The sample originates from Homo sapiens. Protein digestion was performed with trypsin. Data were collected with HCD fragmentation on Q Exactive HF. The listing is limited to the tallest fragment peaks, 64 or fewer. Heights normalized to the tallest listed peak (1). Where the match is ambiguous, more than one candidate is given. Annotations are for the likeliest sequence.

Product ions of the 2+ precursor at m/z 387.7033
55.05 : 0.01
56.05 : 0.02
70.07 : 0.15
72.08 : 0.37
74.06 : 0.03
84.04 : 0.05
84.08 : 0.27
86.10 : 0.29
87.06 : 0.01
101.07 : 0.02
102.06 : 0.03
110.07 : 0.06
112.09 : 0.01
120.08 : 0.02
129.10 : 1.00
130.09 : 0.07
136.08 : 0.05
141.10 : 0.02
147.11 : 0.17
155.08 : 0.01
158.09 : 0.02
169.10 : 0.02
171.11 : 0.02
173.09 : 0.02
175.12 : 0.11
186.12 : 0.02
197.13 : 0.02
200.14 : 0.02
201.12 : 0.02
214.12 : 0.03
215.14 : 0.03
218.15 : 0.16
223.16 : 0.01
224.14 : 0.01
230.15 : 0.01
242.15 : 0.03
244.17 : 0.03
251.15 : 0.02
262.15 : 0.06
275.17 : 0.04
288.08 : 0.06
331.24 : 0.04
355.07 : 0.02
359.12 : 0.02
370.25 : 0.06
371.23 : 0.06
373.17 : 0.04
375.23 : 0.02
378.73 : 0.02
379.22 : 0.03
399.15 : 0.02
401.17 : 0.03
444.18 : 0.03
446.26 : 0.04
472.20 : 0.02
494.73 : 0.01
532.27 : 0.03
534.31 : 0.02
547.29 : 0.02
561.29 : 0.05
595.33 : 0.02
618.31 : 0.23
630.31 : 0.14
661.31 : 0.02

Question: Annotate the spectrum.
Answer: a1+ (129.10), imm V (72.08), imm L/I (86.10), imm K-NH3 (84.08), y6+ (618.31), y1+ (147.11), y2+ (218.15), y1-NH3+ (130.09), int GDD (288.08), y5+ (561.29), y4+ (446.26), y3+ (331.24), int GDDI (401.17), b2+ (214.12), y2-H2O+ (200.14), a2+ (186.12), y2-NH3+ (201.12)

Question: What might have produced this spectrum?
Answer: [Carbamidomethyl]-VGDDIAK
Certainty: probable, 90%
Alternative assignments: none